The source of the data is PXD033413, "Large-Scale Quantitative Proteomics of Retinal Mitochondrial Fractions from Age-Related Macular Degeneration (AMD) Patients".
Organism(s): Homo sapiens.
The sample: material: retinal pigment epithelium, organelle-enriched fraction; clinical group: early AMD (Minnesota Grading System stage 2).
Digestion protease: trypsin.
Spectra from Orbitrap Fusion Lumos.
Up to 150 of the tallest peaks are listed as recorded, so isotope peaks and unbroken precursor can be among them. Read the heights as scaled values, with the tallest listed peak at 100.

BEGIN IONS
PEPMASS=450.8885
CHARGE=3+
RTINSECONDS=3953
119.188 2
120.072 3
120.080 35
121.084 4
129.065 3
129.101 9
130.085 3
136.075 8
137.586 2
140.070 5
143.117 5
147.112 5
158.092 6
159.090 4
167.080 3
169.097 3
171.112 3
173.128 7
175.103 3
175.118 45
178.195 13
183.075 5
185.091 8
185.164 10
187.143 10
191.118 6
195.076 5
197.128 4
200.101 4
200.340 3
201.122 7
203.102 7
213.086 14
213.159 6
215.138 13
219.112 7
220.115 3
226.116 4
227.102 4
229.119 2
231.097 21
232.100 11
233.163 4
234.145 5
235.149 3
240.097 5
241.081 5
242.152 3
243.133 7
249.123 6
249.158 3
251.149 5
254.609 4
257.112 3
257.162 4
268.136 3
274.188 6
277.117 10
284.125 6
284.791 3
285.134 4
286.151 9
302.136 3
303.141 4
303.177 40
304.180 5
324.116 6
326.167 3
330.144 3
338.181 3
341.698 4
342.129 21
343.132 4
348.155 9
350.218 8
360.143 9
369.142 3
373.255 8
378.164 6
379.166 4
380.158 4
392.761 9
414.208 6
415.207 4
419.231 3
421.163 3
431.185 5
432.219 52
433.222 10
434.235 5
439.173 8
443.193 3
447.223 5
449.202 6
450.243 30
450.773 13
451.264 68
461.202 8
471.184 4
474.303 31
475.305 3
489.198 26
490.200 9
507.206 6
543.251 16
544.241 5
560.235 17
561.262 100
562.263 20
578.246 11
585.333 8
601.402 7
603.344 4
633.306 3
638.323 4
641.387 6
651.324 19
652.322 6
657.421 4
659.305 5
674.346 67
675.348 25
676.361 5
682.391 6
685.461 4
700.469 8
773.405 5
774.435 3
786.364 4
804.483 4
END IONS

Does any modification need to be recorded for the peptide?
None.

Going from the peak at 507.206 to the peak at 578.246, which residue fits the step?
The gap is 71.040, which matches alanine (A), residue mass 71.037.

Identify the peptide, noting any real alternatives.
{"ETEFAVLEEQR": 0.99}

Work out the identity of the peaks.
120.080 immonium F
121.084 immonium F isotope
143.117 internal AV-CO
158.092 y1-NH3
171.112 internal AV
175.118 y1
191.118 internal FA-CO
203.102 a2
213.086 b2-H2O
215.138 internal LE-CO
219.112 internal FA
231.097 b2
243.133 internal LE
249.123 internal EF-CO
277.117 internal EF
286.151 y2-NH3
303.177 y2
304.180 y2 isotope
330.144 internal EFA-H2O
342.129 b3-H2O
343.132 b3-H2O isotope
348.155 internal EFA
360.143 b3
378.164 internal TEF
414.208 y3-H2O
432.219 y3
433.222 y3 isotope
447.223 internal EFAV
449.202 internal TEFA
489.198 b4-H2O
490.200 b4-H2O isotope
507.206 b4
543.251 y4-H2O
560.235 b5-H2O
561.262 y4
562.263 y4 isotope
578.246 b5
659.305 b6-H2O
674.346 y5
675.348 y5 isotope
Looks chimeric with: VLHWDPETVVR, charge 3, m/z 450.91; its peaks: b2 213.159, y2 274.188, b3 350.218, y3 373.255, y4 474.303, y5 603.344, b5 651.324